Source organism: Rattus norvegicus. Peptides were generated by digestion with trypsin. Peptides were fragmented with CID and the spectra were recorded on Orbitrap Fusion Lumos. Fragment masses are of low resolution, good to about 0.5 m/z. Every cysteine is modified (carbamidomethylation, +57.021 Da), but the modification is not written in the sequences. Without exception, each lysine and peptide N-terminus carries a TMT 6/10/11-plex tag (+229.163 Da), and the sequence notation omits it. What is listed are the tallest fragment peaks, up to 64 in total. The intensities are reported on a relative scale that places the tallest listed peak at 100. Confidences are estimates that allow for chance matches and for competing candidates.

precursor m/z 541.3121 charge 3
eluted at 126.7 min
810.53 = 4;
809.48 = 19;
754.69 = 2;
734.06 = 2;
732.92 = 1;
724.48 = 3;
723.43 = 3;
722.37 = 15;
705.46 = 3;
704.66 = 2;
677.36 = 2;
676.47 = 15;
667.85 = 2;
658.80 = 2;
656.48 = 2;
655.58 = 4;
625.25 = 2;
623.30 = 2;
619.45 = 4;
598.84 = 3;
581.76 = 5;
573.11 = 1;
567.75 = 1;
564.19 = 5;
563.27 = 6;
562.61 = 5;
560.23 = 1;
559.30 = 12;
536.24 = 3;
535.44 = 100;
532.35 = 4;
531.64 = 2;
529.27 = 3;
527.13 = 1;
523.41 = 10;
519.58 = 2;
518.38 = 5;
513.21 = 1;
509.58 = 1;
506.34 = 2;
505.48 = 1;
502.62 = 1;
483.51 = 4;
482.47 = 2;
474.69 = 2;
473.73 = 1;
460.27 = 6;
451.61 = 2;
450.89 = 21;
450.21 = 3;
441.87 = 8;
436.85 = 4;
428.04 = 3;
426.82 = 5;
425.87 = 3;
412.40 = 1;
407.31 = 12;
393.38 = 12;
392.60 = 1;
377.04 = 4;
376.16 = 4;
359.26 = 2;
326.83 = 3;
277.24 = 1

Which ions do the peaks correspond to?
535.44 p-H2O+++ | 450.89 b6++ | 809.48 y7 | 676.47 b4 | 722.37 y6 | 407.31 b5++ | 559.30 y5 or y10++ | 523.41 b7-H2O++ | 460.27 y4 | 810.53 y7 13C | 532.35 b7++ | 619.45 b3 | 723.43 y6 13C | 506.34 b2 | 677.36 b4 13C

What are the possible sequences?
LYLGHSYVTAIR
Match confidence: near certain

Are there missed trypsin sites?
None present.

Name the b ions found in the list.
b2, b3, b4, b5, b6 and b7.

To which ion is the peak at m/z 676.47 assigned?
m/z 676.47 is b4: the first 4 residues (LYLG), charge 1+.

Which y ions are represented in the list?
y4, y6 and y7.